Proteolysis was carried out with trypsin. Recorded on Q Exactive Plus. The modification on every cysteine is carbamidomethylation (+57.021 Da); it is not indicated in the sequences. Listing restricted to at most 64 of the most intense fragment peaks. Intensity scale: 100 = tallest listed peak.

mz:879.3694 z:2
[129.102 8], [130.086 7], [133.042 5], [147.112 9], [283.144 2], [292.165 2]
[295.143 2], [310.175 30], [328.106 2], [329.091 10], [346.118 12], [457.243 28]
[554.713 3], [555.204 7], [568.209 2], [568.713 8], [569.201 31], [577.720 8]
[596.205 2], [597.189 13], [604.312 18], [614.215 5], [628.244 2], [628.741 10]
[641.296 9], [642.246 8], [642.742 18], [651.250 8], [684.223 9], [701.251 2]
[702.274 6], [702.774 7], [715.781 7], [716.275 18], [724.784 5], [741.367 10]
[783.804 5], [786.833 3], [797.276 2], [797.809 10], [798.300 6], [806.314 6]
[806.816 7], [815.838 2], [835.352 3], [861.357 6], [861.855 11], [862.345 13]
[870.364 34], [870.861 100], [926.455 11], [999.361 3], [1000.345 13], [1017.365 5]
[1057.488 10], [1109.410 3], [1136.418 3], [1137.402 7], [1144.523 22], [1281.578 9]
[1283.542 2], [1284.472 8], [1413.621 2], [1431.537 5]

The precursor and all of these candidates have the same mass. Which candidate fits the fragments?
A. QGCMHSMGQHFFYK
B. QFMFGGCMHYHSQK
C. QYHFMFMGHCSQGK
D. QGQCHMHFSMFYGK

Choice A, QGCMHSMGQHFFYK. Matched b and y ions per candidate: 19 for A, 2 for B, 2 for C and 3 for D.

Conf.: 99%
Ion assignments:
ion	m/z
y1	147.112
y2	310.175
y3	457.243
y4	604.312
y5	741.367
y7	926.455
y8	1057.488
y9	1144.523
y10	1281.578
y10++	641.296
y12++	786.833
b3	346.118
b5	614.215
b6	701.251
b9	1017.365
b10++	577.720
b11++	651.250
b12++	724.784
b13++	806.314
y1-H2O	129.102
y1-NH3	130.086
y2-H2O	292.165
b3-H2O	328.106
b3-NH3	329.091
b5-H2O	596.205
b5-NH3	597.189
b6-NH3	684.223
b9-H2O	999.361
b9-NH3	1000.345
b10-H2O	1136.418
b10-NH3	1137.402
b10-H2O++	568.713
b10-NH3++	569.201
b11-NH3	1284.472
b11-H2O++	642.246
b11-NH3++	642.742
b12-NH3	1431.537
b12-H2O++	715.781
b12-NH3++	716.275
b13-NH3++	797.809
p-H2O++	870.364
p-NH3++	870.861
FF internal	295.143
immonium C(cam)	133.042
b13++ iso1	806.816